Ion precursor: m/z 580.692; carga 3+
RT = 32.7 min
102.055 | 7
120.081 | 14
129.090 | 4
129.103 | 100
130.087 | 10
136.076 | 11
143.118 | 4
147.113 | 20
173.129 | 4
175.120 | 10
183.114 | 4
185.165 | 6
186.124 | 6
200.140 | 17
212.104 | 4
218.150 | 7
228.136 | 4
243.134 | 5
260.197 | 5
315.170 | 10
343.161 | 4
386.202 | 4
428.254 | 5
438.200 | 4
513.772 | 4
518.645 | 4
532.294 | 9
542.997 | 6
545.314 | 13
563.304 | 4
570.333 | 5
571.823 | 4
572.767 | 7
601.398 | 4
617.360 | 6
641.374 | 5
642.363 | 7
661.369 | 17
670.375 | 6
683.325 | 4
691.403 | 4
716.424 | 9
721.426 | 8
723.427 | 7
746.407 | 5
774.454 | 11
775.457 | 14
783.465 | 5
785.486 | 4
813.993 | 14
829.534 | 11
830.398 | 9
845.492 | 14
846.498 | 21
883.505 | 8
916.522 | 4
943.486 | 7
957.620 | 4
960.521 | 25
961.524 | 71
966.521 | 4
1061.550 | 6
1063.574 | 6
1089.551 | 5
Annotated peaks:
m/z 102.055: immonium E
m/z 129.103: y(1)-H2O
m/z 130.087: y(1)-NH3
m/z 143.118: a(2)
m/z 147.113: y(1)
m/z 260.197: y(2)
m/z 428.254: b(4)
m/z 542.997: y(14)^3+
m/z 570.333: b(10)^2+
m/z 601.398: y(5)
m/z 670.375: b(6)
m/z 691.403: b(12)^2+
m/z 716.424: y(6)
m/z 721.426: y(12)^2+
m/z 783.465: b(7)
m/z 785.486: y(13)^2+
m/z 813.993: y(14)^2+
Assignment: LGKELELKLDLEVLK - fair, 75% / LGKELELKLDLEVIK - speculative, 25%
Leucine and isoleucine cannot be told apart here.

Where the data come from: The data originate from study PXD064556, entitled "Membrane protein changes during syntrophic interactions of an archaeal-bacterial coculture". Species listed for the study: Nitratidesulfovibrio vulgaris str. Hildenborough and Methanococcus maripaludis S2. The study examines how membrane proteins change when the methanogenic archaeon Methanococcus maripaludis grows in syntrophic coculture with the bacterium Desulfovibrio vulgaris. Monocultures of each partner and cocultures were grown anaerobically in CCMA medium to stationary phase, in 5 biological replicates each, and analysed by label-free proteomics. The sample: treatment: monoculture; material: whole cells; medium: CCMA medium, anaerobic, 37 °C; time: stationary phase. Protease used: trypsin. Precursors were fragmented using HCD; instrument: Orbitrap Exploris 480.